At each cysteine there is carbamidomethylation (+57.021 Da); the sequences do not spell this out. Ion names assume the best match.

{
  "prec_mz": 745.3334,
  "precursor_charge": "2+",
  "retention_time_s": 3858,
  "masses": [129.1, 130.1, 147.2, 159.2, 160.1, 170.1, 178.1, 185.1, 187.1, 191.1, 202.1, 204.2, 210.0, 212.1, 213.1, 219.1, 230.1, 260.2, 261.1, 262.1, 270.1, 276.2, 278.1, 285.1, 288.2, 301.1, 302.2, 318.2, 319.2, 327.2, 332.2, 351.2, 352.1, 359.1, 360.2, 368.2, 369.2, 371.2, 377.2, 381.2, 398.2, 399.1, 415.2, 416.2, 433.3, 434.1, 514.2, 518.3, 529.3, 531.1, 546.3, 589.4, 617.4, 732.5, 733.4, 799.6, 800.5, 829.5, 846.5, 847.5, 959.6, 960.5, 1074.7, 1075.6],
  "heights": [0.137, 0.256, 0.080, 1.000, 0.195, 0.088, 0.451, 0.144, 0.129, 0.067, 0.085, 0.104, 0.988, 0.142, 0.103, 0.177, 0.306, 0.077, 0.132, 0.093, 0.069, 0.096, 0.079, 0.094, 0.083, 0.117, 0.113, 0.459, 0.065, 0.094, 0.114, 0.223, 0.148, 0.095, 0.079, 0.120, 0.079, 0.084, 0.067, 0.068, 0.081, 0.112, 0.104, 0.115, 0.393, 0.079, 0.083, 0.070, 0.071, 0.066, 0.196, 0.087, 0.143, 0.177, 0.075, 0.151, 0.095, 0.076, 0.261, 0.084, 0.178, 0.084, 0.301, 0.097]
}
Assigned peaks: 147.2 = y(1); 204.2 = y(2); 261.1 = y(3); 318.2 = y(4); 433.3 = y(5); 546.3 = y(6); 617.4 = y(7); 732.5 = y(8); 846.5 = y(9); 959.6 = y(10); 1074.7 = y(11); 230.1 = b(2); 416.2 = b(3); 531.1 = b(4); 129.1 = y(1)-H2O; 130.1 = y(1)-NH3; 187.1 = y(2)-NH3; 301.1 = y(4)-NH3; 829.5 = y(9)-NH3; 212.1 = b(2)-H2O; 398.2 = b(3)-H2O; 399.1 = b(3)-NH3; 514.2 = b(4)-NH3; 202.1 = a(2); 159.2 = W immonium; 434.1 = y(5) isotope; 733.4 = y(8) isotope; 847.5 = y(9) isotope; 960.5 = y(10) isotope; 1075.6 = y(11) isotope
Best hit: DNWDLNDALDGGGK, 99%
Share of listed intensity explained: 54%
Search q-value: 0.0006
Neutral mass: 1488.652 Da
Order taken from the database: D1-N2

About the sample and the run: Proteolytic enzyme: trypsin. Spectra were acquired by HCD fragmentation. MS2 resolution: low (0.5 m/z tolerance).